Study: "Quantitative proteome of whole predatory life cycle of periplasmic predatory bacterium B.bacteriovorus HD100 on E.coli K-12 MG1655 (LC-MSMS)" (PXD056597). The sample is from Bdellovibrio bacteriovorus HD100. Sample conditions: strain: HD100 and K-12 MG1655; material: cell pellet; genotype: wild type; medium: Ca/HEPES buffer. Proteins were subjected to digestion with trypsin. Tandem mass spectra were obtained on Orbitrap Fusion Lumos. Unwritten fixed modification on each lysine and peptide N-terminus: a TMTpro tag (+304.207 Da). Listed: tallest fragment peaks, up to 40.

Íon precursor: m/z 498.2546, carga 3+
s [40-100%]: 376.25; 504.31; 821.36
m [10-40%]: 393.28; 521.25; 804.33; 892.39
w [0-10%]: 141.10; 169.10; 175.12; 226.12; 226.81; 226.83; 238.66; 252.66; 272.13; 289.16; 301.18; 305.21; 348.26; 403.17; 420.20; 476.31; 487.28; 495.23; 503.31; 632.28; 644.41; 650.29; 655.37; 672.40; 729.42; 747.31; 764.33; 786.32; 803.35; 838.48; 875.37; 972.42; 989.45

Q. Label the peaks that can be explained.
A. 175.12 y1, 289.16 y2, 420.20 y3, 521.25 y4, 650.29 y5, 764.33 y6, 821.36 y7, 892.39 y8, 989.45 y9, 495.23 y9^2, 376.25 b1, 504.31 b2, 672.40 b4, 729.42 b5, 272.13 y2-NH3, 403.17 y3-NH3, 632.28 y5-H2O, 747.31 y6-NH3, 803.35 y7-H2O, 804.33 y7-NH3, 875.37 y8-NH3, 972.42 y9-NH3, 487.28 b2-NH3, 655.37 b4-NH3, 348.26 a1, 476.31 a2, 644.41 a4, 141.10 int. PA-CO, 169.10 int. PA, 226.12 int. QP, 305.21 intact tag

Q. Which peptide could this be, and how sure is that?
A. AQPAGNETMNR (confident, 99%)